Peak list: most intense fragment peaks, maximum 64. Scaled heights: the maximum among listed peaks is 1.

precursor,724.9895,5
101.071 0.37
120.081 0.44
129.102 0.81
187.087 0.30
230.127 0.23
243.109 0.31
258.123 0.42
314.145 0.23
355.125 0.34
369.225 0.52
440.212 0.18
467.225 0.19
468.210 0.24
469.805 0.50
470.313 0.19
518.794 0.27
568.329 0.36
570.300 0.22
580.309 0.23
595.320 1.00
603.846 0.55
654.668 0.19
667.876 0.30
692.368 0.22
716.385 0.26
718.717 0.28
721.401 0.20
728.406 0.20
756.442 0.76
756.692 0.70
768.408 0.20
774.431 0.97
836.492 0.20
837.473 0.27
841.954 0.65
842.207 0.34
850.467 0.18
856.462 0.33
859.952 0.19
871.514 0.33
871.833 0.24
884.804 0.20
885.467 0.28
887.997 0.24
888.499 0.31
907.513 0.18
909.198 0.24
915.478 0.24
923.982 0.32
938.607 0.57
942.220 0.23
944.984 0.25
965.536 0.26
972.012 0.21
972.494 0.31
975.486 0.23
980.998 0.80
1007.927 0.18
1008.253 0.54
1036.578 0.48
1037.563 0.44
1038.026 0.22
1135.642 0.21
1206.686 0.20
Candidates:
1) AWTKLQQLSGNKESFQNLVNQAVAEIKPEPPR: very strong
Modified residues: none
Formula: C161H258N46O49
Calculated mass: 3619.9111 Da
Explained intensity: 47%
Bond coverage: 16 of 31
Source protein: Redoxin domain protein (Amuc_0260, B2UMF4)
Observed mass: 3619.911 Da
Order not shown by the fragments: A1-W2, T3-Q6, S9-F15, V19-N20, I26-K27, P28-E29, P30-R32
Identified fragments: imm Q = 101.07, imm F = 120.08, a2 = 230.13, internal-QN = 243.11, b2 = 258.12, internal-NQA = 314.15, y3 = 369.23, y9^2+ = 518.79, y10^2+ = 568.33, y5 = 595.32, y11^2+ = 603.85, y12^2+ = 667.88, y13-17^2+ = 716.39, b6 = 728.41, y14^2+ = 774.43, y7 = 836.49, b7 = 856.46, b15^2+ = 859.95, y24^3+ = 884.80, y16^2+ = 888.00, y16^2+ isotope = 888.50, b16^2+ = 923.98, y8 = 965.54, b17-17^2+ = 972.49, b17^2+ = 981.00, y9 = 1036.58, y10 = 1135.64, y11 = 1206.69

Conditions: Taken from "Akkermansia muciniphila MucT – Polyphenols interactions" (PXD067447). Species of origin: Akkermansia muciniphila ATCC BAA-835. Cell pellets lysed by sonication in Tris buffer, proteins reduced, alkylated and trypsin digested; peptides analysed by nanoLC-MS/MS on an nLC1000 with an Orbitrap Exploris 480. Digested with trypsin. The instrument in this experiment was Orbitrap Exploris 480; ions were fragmented by HCD.